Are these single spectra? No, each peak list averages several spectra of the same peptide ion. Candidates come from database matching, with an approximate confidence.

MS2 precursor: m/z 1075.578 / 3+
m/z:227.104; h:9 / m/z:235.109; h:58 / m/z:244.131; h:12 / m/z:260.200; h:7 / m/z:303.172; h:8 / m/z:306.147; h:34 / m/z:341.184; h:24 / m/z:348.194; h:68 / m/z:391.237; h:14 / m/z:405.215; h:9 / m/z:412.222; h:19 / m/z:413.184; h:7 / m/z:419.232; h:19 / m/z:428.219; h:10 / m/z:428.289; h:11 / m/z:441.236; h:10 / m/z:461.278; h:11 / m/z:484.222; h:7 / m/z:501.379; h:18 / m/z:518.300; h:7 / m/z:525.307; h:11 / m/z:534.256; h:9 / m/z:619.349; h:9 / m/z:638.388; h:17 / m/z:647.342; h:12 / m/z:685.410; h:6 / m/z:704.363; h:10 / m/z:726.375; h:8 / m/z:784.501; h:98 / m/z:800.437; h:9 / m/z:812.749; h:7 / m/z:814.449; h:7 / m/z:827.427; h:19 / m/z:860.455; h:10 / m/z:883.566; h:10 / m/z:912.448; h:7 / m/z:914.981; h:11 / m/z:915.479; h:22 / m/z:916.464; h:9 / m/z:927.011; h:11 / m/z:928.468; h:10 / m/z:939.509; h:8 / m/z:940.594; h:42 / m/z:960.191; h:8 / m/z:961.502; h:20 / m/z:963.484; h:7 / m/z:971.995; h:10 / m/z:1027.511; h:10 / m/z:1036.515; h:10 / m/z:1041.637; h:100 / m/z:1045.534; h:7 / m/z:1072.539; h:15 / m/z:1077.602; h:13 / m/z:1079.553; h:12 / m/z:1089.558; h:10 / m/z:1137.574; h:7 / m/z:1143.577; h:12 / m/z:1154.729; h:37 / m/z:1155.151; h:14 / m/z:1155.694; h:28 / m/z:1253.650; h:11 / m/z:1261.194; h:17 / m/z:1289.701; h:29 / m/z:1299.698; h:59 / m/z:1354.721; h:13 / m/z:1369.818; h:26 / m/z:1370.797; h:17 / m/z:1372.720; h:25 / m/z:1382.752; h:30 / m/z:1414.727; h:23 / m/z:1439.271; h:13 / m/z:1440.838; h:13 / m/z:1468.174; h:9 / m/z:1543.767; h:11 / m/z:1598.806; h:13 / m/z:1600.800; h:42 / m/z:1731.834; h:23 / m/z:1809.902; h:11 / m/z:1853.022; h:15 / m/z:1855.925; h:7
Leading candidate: AYILGEGPDGVAKTPEWASQITGVPADKIIK
Assignment confidence: 99%
PTMs: none
Chemical formula: C147H234N36O45
Intensity explained: 61%
Bond coverage: 21 of 30
Organism: Escherichia coli
Explained peaks:
- int(PE), 227.104
- b2, 235.109
- int(DK), 244.131
- y2, 260.200
- b3, 348.194
- int(PADK), 412.222
- int(PEW), 413.184
- b4, 461.278
- int(PEWA), 484.222
- y4, 501.379
- b5, 518.300
- int(PADKI), 525.307
- a6, 619.349
- int(PADKII), 638.388
- b6, 647.342
- y13++, 685.410
- b7, 704.363
- b15-H2O++, 726.375
- y7, 784.501
- y8, 883.566
- y17++, 927.011
- b18++, 928.468
- y9, 940.594
- b19-NH3++, 963.484
- b19++, 971.995
- b20-NH3++, 1027.511
- y10, 1041.637
- b11, 1072.539
- b12, 1143.577
- y11, 1154.729
- y22++, 1155.151
- b13-H2O, 1253.650
- y24++, 1261.194
- y25++, 1289.701
- b14-H2O, 1354.721
- y13, 1369.818
- b14, 1372.720
- y27++, 1382.752
- y28++, 1439.271
- y14, 1440.838
- b16, 1598.806
- y17, 1853.022
- b18, 1855.925

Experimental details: The sample was taken from Escherichia coli. Acquired with HCD fragmentation.